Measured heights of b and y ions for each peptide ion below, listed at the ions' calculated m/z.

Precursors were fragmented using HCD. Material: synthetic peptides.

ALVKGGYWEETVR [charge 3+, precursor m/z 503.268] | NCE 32
175.119	32	y1
185.128	25	b2
188.121	1	y3(2+)
274.187	12	y2
284.197	4	b3
375.235	46	y3
410.203	1	y6(2+)
412.292	1	b4
438.242	1	b8(2+)
469.313	1	b5
504.278	100	y4
526.335	6	b6
612.804	22	y10(2+)
633.320	87	y5
662.338	13	y11(2+)
689.398	32	b7
718.880	1	y12(2+)
819.400	12	y6
875.477	12	b8
982.463	2	y7
1004.520	2	b9
1039.484	2	y8
1096.506	22	y9
1224.601	1	y10

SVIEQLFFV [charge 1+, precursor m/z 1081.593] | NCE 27
557.293	84	b5
670.377	100	b6
817.445	56	b7
964.514	84	b8

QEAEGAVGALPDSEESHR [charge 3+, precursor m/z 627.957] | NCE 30
175.119	11	y1
258.108	30	b2
312.178	4	y2
329.146	14	b3
372.667	2	y6(2+)
399.210	5	y3
430.181	3	y7(2+)
458.188	5	b4
478.707	49	y8(2+)
515.210	4	b5
528.253	5	y4
535.249	11	y9(2+)
570.768	2	y10(2+)
599.278	17	y11(2+)
648.813	11	y12(2+)
657.295	3	y5
684.331	4	y13(2+)
685.315	3	b7
712.842	9	y14(2+)
742.337	3	b8
744.327	13	y6
777.363	6	y15(2+)
812.882	6	y16(2+)
813.374	4	b9
859.354	8	y7
877.403	3	y17(2+)
956.407	100	y8
1069.491	13	y9
1140.528	5	y10
1197.549	12	y11

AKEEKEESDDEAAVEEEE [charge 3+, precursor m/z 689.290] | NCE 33
148.060	100	y1
200.139	16	b2
277.103	18	y2
329.182	7	b3
458.225	11	b4
523.735	3	b9(2+)
581.249	26	b10(2+)
586.320	11	b5
645.770	28	b11(2+)
681.289	63	b12(2+)
715.362	8	b6
716.807	56	b13(2+)
766.342	11	b14(2+)
830.863	7	b15(2+)
844.405	10	b7
895.384	4	b16(2+)
931.437	3	b8
1046.464	8	b9
1161.491	7	b10
1290.533	7	b11
1361.570	9	b12
1432.607	17	b13
1531.676	4	b14

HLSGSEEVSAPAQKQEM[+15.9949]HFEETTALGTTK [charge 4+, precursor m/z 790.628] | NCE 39
147.113	22	y1
248.160	30	y2
251.150	84	b2
338.182	10	b3
349.208	17	y3
370.664	7	b7(2+)
395.204	9	b4
406.230	43	y4
463.714	5	b9(2+)
482.236	15	b5
519.314	21	y5
580.270	4	y15(3+)
583.278	5	b12(2+)
590.351	14	y6
611.278	57	b6
691.398	8	y7
740.321	100	b7
775.384	5	b15(2+)
792.446	12	y8
805.872	4	y14(2+)
839.389	23	b8
921.489	10	y9
926.421	10	b9
997.458	10	b10
1050.531	28	y10
1197.600	11	y11
1334.659	6	y12